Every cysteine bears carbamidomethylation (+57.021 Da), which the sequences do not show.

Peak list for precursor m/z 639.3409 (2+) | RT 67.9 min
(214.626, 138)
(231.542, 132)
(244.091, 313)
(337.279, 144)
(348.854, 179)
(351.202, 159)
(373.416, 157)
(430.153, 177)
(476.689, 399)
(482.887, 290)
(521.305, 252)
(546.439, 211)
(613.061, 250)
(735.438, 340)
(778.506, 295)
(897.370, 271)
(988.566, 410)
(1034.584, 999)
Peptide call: NEGEITLGLFGK
Estimated probability: 0.90
Modified residues: none
Molecular formula: C57H92N14O19
Precursor error: +0.7 ppm
Bonds covered: 5 of 11
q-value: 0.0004
Organism: Paramecium tetraurelia
Neutral mass: 1276.667 Da
Peaks accounted for: y3 (351.202), y5 (521.305), y7 (735.438), y10 (1034.584), b2 (244.091), b4 (430.153)

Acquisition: Origin (species): Paramecium tetraurelia. The study asks how the Paramecium PiggyMac (Pgm) domesticated transposase and its PgmL partners are targeted during programmed DNA elimination. Proximity labelling proteomes of Pgm and PgmL4a revealed condensin I subunits, and immunoprecipitations of a developmental condensin tested its physical links to the cleavage machinery. The peptides result from digestion with trypsin. Acquisition instrument: timsTOF Pro 2.